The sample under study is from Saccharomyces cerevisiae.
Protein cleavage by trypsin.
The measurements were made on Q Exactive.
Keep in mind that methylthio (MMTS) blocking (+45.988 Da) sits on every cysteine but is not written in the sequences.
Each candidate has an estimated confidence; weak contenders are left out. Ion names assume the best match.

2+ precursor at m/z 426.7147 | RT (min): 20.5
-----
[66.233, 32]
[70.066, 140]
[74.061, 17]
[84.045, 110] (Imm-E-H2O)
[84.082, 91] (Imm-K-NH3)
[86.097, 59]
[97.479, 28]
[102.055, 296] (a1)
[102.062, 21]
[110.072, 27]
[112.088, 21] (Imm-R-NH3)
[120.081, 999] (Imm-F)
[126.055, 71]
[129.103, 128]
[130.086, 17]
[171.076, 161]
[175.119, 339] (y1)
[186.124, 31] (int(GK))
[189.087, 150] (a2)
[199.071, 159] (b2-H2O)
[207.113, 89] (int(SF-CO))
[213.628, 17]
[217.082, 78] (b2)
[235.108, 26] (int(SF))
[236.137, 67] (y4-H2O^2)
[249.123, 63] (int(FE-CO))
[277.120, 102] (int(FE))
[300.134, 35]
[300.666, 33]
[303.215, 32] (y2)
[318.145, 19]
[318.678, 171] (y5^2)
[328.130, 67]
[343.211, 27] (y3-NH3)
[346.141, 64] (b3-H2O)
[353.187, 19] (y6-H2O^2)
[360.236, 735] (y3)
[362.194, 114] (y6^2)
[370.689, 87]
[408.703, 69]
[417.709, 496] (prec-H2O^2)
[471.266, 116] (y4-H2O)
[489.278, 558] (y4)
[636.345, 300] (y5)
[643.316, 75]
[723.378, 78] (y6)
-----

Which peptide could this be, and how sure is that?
{"ESFEGKR": "99%"}

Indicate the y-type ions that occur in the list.
y1, y2, y3, y4, y5 and y6.

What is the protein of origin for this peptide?
NADP-specific glutamate dehydrogenase 1 (GDH1, P07262), residues 213 to 219; it is shared, with other genes numbering 1.

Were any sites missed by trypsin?
1: after K6.

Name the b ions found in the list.
b2.